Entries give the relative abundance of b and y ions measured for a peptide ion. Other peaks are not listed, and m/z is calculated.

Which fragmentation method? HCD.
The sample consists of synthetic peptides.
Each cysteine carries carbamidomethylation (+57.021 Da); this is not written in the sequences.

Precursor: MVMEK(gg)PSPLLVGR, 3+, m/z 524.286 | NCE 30
175.119[0.04] [y1] 231.116[0.40] [b2] 232.140[0.12] [y2] 327.719[0.25] [y6^2+] 331.209[0.25] [y3]
362.157[0.03] [b3] 419.761[0.07] [y8^2+] 444.293[0.46] [y4] 491.199[0.03] [b4] 540.830[0.30] [y9^2+]
557.377[0.18] [y5] 564.283[0.02] [b9^2+] 605.351[0.03] [y10^2+] 654.430[0.58] [y6] 670.871[0.24] [y11^2+]
720.406[0.06] [y12^2+] 733.337[0.05] [b5] 741.462[0.11] [y7] 838.515[1.00] [y8] 917.422[0.04] [b7]
1080.652[0.03] [y9] 1209.695[0.01] [y10]

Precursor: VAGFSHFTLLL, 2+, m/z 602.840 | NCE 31
132.102[0.51] [y1] 171.113[0.38] [b2] 228.134[0.06] [b3] 245.186[0.54] [y2] 358.270[0.02] [y3]
424.208[0.08] [b8^2+] 480.751[0.04] [b9^2+] 599.294[0.10] [b6] 743.445[0.04] [y6] 746.362[0.15] [b7]
847.410[0.40] [b8] 960.494[1.00] [b9] 977.545[0.03] [y8] 1034.567[0.16] [y9] 1073.578[0.28] [b10]
1105.604[0.09] [y10]

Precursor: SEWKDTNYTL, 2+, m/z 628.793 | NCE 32
132.102[0.43] [y1] 217.082[0.66] [b2] 233.150[1.00] [y2] 403.161[0.12] [b3] 512.722[0.05] [b8^2+]
531.256[0.08] [b4] 563.246[0.06] [b9^2+] 646.283[0.24] [b5] 747.331[0.17] [b6] 854.425[0.11] [y7]
861.374[0.85] [b7] 1024.437[0.24] [b8] 1040.505[0.15] [y8] 1125.485[0.03] [b9]

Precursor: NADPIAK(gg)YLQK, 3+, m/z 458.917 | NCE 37
147.113[0.84] [y1] 186.087[0.63] [b2] 275.171[0.51] [y2] 301.114[0.28] [b3] 388.255[0.61] [y3]
398.167[0.16] [b4] 432.751[0.05] [y6^2+] 511.251[0.05] [b5] 537.819[0.16] [y8^2+] 551.319[1.00] [y4]
582.288[0.06] [b6] 793.457[0.33] [y5] 864.494[0.75] [y6] 977.578[0.18] [y7]

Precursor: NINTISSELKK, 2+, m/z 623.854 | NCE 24
147.113[0.09] [y1] 228.134[0.68] [b2] 275.208[0.06] [y2] 342.177[0.13] [b3] 388.292[0.06] [y3]
443.225[0.17] [b4] 453.269[0.01] [y8^2+] 510.290[0.43] [y9^2+] 517.334[0.02] [y4] 556.309[0.05] [b5]
566.832[0.20] [y10^2+] 604.366[0.09] [y5] 643.341[0.02] [b6] 691.398[0.46] [y6] 804.483[0.25] [y7]
859.416[0.02] [b8] 905.530[0.28] [y8] 972.500[0.02] [b9] 1019.573[1.00] [y9] 1100.595[0.01] [b10]

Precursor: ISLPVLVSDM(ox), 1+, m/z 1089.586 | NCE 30
166.053[0.33] [y1] 201.123[0.08] [b2] 281.080[0.37] [y2] 368.112[0.67] [y3] 411.260[0.07] [b4]
467.181[0.45] [y4] 510.329[0.67] [b5] 580.265[0.57] [y5] 623.413[0.20] [b6] 722.481[0.13] [b7]
776.386[1.00] [y7] 889.470[0.10] [y8]

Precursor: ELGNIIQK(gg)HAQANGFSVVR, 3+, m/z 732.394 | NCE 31
175.119[0.11] [y1] 243.134[0.13] [b2] 274.187[0.03] [y2] 300.155[0.04] [b3] 373.256[0.03] [y3]
414.198[0.12] [b4] 460.288[0.08] [y4] 489.262[0.01] [y9^2+] 527.282[0.06] [b5] 593.310[0.13] [y11^2+]
607.356[0.03] [y5] 664.378[0.13] [y6] 714.379[0.27] [y12^2+] 768.425[0.02] [b7] 778.421[0.45] [y7]
834.950[1.00] [y14^2+] 849.458[0.30] [y8] 891.492[0.28] [y15^2+] 948.514[0.09] [y16^2+] 977.024[0.53] [y17^2+]
977.516[0.77] [y9] 1033.566[0.03] [y18^2+] 1048.553[0.27] [y10] 1185.612[0.17] [y11] 1427.750[0.03] [y12]

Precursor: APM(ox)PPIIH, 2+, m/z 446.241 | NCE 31
156.077[0.54] [y1] 169.097[0.09] [b2] 269.161[0.11] [y2] 288.679[0.09] [y5^2+] 316.133[0.05] [b3]
362.197[0.03] [y6^2+] 410.723[0.26] [y7^2+] 479.298[0.19] [y4] 576.350[1.00] [y5] 623.322[0.03] [b6]
723.386[0.11] [y6]

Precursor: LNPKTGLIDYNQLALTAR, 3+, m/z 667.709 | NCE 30
175.119[0.10] [y1] 246.156[0.06] [y2] 325.187[0.02] [b3] 347.204[0.19] [y3] 453.282[0.07] [b4]
460.288[0.36] [y4] 476.777[0.07] [b9^2+] 525.291[0.02] [y9^2+] 531.325[1.00] [y5] 554.330[0.04] [b5]
558.308[0.03] [b10^2+] 611.351[0.08] [b6] 615.330[0.08] [b11^2+] 644.409[0.60] [y6] 679.359[0.13] [b12^2+]
724.435[0.23] [b7] 735.901[0.02] [b13^2+] 772.468[0.24] [y7] 837.519[0.16] [b8] 886.510[0.18] [y8]
887.497[0.06] [y16^2+] 952.546[0.26] [b9] 1049.574[0.08] [y9] 1115.609[0.07] [b10] 1164.601[0.05] [y10]
1229.652[0.04] [b11] 1357.711[0.02] [b12]

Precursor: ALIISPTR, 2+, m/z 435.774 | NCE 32
175.119[0.14] [y1] 185.128[0.42] [b2] 298.213[0.13] [b3] 373.219[0.14] [y3] 460.251[0.81] [y4]
573.336[1.00] [y5] 686.420[0.63] [y6]